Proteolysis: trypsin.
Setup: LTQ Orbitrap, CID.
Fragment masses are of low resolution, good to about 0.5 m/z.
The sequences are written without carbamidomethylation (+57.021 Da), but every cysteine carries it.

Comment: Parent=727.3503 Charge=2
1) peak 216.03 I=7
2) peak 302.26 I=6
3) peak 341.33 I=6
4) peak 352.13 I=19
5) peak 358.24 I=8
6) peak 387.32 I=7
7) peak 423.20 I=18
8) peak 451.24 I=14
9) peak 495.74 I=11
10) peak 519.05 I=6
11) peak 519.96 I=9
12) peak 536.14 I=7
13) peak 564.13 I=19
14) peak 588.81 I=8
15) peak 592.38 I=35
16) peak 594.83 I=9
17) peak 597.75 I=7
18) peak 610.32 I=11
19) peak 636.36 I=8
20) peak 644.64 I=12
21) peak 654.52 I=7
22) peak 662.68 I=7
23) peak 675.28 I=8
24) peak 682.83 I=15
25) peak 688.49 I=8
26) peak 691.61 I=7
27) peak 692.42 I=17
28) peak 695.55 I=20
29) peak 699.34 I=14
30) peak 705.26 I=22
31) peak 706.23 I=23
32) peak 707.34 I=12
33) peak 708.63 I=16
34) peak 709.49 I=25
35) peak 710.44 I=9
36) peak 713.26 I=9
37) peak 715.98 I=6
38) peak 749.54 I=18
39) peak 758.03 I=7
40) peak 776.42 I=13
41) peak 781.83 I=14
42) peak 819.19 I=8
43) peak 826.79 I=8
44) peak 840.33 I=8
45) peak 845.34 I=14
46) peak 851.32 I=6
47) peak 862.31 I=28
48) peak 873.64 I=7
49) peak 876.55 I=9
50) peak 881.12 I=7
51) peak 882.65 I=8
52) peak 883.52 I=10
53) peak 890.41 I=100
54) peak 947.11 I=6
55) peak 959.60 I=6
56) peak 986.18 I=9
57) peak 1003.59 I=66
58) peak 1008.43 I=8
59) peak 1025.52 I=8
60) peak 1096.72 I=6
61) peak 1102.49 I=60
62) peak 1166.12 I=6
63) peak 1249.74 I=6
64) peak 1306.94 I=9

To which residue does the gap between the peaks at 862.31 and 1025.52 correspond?
gap=163.21; residue=tyrosine (Y); residue mass=163.06

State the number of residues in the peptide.
Residue count: 13.

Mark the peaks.
358.24: y3 +MAH; 592.38: y5 +YA; 705.26: y6 +I; 776.42: y7 +A; 890.41: y8 +N; 1003.59: y9 +I; 1102.49: y10 +V; 1249.74: y11 +F; 352.13: b3 +M(ox)GF; 451.24: b4 +V; 564.13: b5 +I; 749.54: b7 +NA; 862.31: b8 +I; 1025.52: b9 +Y; 1096.72: b10 +A; 845.34: b8-NH3; 1008.43: b9-NH3; 423.20: a4; 536.14: a5

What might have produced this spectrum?
M(ox)GFVINAIYAMAH
Conf.: secure, 99%